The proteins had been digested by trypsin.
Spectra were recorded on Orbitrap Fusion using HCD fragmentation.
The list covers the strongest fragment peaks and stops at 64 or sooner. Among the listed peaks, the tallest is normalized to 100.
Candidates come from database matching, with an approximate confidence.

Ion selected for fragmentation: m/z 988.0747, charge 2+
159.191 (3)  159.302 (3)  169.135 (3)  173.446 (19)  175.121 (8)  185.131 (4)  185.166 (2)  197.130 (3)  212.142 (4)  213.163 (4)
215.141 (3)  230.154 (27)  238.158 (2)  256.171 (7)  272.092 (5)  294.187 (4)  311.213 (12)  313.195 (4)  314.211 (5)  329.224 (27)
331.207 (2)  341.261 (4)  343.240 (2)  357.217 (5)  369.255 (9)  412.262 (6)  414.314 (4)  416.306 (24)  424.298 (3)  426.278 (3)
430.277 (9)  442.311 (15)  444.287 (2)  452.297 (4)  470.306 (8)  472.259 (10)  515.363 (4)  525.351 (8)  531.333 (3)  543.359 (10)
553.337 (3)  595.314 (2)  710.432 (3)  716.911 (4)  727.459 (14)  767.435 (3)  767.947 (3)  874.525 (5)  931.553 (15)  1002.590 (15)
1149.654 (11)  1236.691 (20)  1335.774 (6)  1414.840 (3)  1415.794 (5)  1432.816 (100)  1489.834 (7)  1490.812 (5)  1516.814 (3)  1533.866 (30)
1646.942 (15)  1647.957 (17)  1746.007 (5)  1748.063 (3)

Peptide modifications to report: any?
No, none.

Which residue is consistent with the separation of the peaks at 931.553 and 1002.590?
Measured gap 71.037 versus residue mass 71.037: a match to alanine (A).

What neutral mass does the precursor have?
The value is 1974.135 Da, the product of (m/z − 1.00728) and 2.

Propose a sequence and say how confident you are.
* TKVITPVSFAGFPVDLKR (0.99)

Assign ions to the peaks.
y1 175.121; y3 416.306; y4 531.333; y6 727.459; y7 874.525; y8 931.553; y9 1002.590; y10 1149.654; y11 1236.691; y12 1335.774; y13 1432.816; y13++ 716.911; y14 1533.866; y14++ 767.435; y15 1646.942; y16 1746.007; b2 230.154; b3 329.224; b4 442.311; b5 543.359; y6-NH3 710.432; y13-NH3 1415.794; b2-H2O 212.142; b3-H2O 311.213; b4-H2O 424.298; b5-H2O 525.351; a4 414.314; a5 515.363; internal PV-CO 169.135; internal VI-CO 185.166; internal PV 197.130; internal VI 213.163; internal IT 215.141; internal VIT 314.211; internal KVI 341.261; internal DLK 357.217; y15 M+1 1647.957

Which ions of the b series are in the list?
b2, b3, b4 and b5.

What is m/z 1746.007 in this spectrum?
The identity of the m/z 1746.007 peak is y16: the last 16 residues (VITPVSFAGFPVDLKR), charge 1+.

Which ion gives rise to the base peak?
That's y13 at m/z 1432.816, in other words the last 13 residues (PVSFAGFPVDLKR), charge 1+.